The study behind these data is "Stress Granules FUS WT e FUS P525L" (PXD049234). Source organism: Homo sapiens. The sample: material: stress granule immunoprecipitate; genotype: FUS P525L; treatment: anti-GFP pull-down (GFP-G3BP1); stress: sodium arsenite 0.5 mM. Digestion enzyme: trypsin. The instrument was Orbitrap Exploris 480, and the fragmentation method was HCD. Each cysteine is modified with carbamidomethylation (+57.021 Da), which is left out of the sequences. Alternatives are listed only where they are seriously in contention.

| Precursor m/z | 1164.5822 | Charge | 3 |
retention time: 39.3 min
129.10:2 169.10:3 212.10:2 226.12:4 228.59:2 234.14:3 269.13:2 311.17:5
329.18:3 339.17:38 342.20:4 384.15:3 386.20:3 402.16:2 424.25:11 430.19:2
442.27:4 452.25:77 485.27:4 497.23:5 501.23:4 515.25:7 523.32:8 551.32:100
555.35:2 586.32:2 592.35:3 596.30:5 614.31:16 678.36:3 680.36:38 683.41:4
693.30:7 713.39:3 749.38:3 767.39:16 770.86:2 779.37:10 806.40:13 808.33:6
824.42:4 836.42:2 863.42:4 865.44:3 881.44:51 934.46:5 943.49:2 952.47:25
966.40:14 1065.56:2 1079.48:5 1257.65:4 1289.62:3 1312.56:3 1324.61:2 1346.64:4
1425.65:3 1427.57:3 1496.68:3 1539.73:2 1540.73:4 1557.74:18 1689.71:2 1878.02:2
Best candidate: VTQILGAMESQVGGGPAGPALPNGPLLGTN(+0.98)GATDDSK, good, 90%
Formula: C148H243N41O54S
Monoisotopic mass: 3490.7250 Da
Mass error: -0.1 ppm
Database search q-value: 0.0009
From protein: ELAV-like protein 3 (ELAVL3, Q14576)
Location: 2-38
Species: Homo sapiens
Order not fixed by the main ion series: V1-Q3, G6-A7, M8-E9, S10-V12, G13-L21, P22-N23, P25-L26, G28-T29, G31-D35, S36-K37
Fragment matches: 129.10 = y1-H2O, 234.14 = y2, 311.17 = b3-H2O, 329.18 = b3, 424.25 = b4-H2O, 442.27 = b4, 555.35 = b5, 683.41 = b7, 693.30 = y7, 770.86 = y16-NH3 2+, 779.37 = y16 2+, 808.33 = y8, 943.49 = b9, 966.40 = y10, 1079.48 = y11, 1257.65 = b12, 1289.62 = y13, 1346.64 = y14, 1539.73 = y16-H2O, 1540.73 = y16-NH3, 1557.74 = y16